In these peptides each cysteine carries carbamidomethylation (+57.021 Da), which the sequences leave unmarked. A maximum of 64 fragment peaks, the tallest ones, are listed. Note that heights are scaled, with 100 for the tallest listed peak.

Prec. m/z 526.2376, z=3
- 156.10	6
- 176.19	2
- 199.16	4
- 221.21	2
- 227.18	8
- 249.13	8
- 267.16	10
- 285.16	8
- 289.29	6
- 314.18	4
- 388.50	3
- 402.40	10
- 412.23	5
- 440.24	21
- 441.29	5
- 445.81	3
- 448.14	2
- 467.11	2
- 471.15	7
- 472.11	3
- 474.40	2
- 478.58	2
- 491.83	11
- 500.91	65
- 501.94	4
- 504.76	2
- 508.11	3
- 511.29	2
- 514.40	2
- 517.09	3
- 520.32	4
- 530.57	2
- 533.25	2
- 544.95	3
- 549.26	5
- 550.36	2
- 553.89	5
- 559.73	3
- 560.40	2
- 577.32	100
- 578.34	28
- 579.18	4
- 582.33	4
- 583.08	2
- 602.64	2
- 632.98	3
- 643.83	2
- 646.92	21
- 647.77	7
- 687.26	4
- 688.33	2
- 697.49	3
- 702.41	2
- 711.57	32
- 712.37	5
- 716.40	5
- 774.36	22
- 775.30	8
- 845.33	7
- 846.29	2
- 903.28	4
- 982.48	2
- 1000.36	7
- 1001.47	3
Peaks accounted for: 156.10 = y1 +H, 285.16 = y2 +E, 471.15 = y4 +GE, 687.26 = y6 +SE, 774.36 = y7 +S, 903.28 = y8 +E, 1000.36 = y9 +P, 500.91 = y9++, 440.24 = b4, 577.32 = b5 +H, 402.40 = b7++ +PE, 445.81 = b8++ +S, 553.89 = b10++ +SE, 646.92 = b12++ +GE, 711.57 = b13++ +E, 267.16 = y2-H2O, 491.83 = y9-H2O++, 441.29 = b4 isotope, 472.11 = y4 isotope, 578.34 = b5 isotope, 775.30 = y7 isotope, 1001.47 = y9 isotope
Rank 1: RSPVHPESSEGEEH (confidence 99%)
Precursor error: -0.2 ppm; Bond coverage: 8 of 13; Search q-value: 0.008; Protein match: Filaggrin-2 (Flg2, Q2VIS4); Measured neutral mass: 1575.691 Da; Order taken from the database: R1-V4, S9-E10, G11-E12

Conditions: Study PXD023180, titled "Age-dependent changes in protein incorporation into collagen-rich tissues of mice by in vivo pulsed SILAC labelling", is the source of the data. The material is from Mus musculus. Male mice were fed a heavy-lysine SILAC diet for 3-week pulses at different ages (weaning to 7 weeks, with or without a 3-week light chase; 12–15 weeks; 42–45 weeks). The study measured new protein incorporation into cartilage, bone, skin and plasma to follow proteome turnover during skeletal growth and ageing. Experimental condition: treatment: pulsed SILAC heavy lysine diet. Digested with trypsin. Which fragmentation method? CID. Fragment tolerance: 0.5 m/z.